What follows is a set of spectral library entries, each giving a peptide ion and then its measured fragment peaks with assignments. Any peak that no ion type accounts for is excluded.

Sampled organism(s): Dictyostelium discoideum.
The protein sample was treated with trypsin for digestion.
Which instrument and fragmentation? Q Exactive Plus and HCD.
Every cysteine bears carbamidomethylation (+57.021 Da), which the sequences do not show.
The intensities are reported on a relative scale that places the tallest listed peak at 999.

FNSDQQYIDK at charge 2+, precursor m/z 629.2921
129.102 [660] (y1-18)
130.086 [289] (y1-17)
136.076 [639] (imm(Y))
147.113 [472] (y1)
202.083 [83] (int NS)
216.099 [71] (int DQ-28)
229.119 [62] (int ID)
234.123 [62] (a2)
244.092 [222] (int DQ)
244.131 [123] (y2-18)
245.092 [424] (b2-17)
245.113 [59] (y2-17)
257.124 [99] (int QQ)
262.118 [999] (b2)
262.141 [962] (y2)
292.129 [62] (int QY)
349.152 [108] (b3)
372.152 [86] (int DQQ)
375.225 [515] (y3)
420.191 [89] (int QQY)
447.157 [74] (b4-17)
464.178 [76] (b4)
538.288 [510] (y4)
546.753 [72] (y9-18^2)
620.286 [599] (precursor-18^2)
620.783 [725] (precursor-17^2)
649.320 [200] (y5-17)
666.348 [203] (y5)
777.384 [91] (y6-17)
794.406 [216] (y6)
909.433 [298] (y7)
979.414 [112] (b8-17)
1093.483 [64] (y9-17)
1110.504 [200] (y9)
Certainty: 0.99

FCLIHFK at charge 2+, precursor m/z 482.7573
129.103 [679] (y1-18)
130.087 [324] (y1-17)
147.113 [499] (y1)
280.111 [206] (a2)
294.181 [487] (y2)
308.106 [737] (b2)
364.233 [409] (int LIH)
398.218 [75] (int IHF)
409.223 [80] (y6^2)
421.191 [82] (b3)
431.241 [544] (y3)
473.755 [194] (precursor-18^2)
524.264 [79] (int CLIH)
544.323 [391] (y4)
657.409 [999] (y5)
671.334 [197] (b5)
817.438 [477] (y6)
Certainty: 0.99

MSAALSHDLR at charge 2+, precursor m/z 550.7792
131.081 [88] (int SA-28)
158.092 [75] (y1-17)
159.076 [107] (int SA)
175.119 [380] (y1)
191.085 [184] (a2)
201.069 [189] (b2-18)
219.080 [138] (b2)
225.097 [81] (int SH)
230.114 [180] (int SAA)
253.093 [82] (int HD)
271.176 [32] (y2-17)
272.107 [338] (b3-18)
288.203 [999] (y2)
290.117 [204] (b3)
333.159 [34] (a4)
340.125 [137] (int SHD)
343.198 [60] (int SAAL)
361.153 [109] (b4)
403.228 [75] (y3)
406.225 [72] (y7^2)
441.743 [116] (y8^2)
453.208 [73] (int LSHD)
485.259 [100] (y9^2)
540.290 [119] (y4)
541.772 [38] (precursor-18^2)
627.323 [520] (y5)
740.406 [354] (y6)
811.443 [239] (y7)
813.353 [205] (b8)
882.480 [203] (y8)
969.512 [217] (y9)
Certainty: 0.99

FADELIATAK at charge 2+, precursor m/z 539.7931
129.103 [418] (y1-18)
130.087 [285] (y1-17)
147.113 [398] (y1)
185.129 [42] (int IA)
187.071 [106] (int AD)
191.118 [940] (a2)
200.139 [49] (y2-18)
201.123 [138] (y2-17)
215.139 [42] (int EL-28)
217.081 [109] (int DE-28)
218.150 [168] (y2)
219.113 [592] (b2)
243.135 [49] (int EL)
245.077 [339] (int DE)
316.114 [54] (int ADE)
319.198 [247] (y3)
334.139 [178] (b3)
358.161 [198] (int DEL)
372.225 [97] (y4-18)
390.234 [400] (y4)
429.199 [127] (int ADEL)
463.181 [112] (b4)
503.319 [332] (y5)
530.785 [64] (precursor-18^2)
531.283 [130] (precursor-17^2)
616.402 [308] (y6)
689.352 [43] (b6)
745.447 [183] (y7)
860.474 [999] (y8)
931.513 [315] (y9)
Certainty: 0.99